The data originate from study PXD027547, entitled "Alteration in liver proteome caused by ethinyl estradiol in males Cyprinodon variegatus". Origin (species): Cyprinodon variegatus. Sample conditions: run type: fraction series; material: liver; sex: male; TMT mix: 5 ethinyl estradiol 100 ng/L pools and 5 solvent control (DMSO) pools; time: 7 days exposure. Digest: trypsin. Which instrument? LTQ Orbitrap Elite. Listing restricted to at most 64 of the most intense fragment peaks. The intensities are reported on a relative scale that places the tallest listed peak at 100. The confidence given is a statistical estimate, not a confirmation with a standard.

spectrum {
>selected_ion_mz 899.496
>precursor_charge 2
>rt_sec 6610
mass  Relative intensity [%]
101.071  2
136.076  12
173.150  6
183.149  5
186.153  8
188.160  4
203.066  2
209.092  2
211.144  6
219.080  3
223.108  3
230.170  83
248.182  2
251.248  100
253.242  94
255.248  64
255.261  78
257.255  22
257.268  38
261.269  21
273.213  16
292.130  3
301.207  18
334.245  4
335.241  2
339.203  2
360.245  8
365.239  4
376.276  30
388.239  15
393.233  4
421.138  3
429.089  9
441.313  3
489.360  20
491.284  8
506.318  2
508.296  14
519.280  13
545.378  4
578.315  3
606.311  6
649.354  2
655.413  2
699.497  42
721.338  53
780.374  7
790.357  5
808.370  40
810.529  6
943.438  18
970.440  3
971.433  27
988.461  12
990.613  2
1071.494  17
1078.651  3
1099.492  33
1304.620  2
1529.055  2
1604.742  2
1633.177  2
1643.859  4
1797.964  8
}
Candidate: [TMT6plex]-ASMSDSYQPILK[TMT6plex]
Conf.: 99%
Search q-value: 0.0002
Neutral mass: 1796.977 Da
Order not fixed by the main ion series: P9-I10
Explained peaks:
  230.170 cleaved tag
  721.338 b5
  699.497 y4
  808.370 b6
  1099.492 b8
  376.276 y1
  971.433 b7
  489.360 y2
  943.438 a7
  301.207 b1
  1071.494 a8
  273.213 a1
  388.239 b2
  519.280 b3
  136.076 imm. Y
  360.245 a2
  491.284 a3
  780.374 a6
  606.311 b4
  810.529 y5-NH3
  790.357 b6-H2O
  578.315 a4
  421.138 internal-SMSD
  339.203 internal-QPI
  990.613 y6
  101.071 imm. Q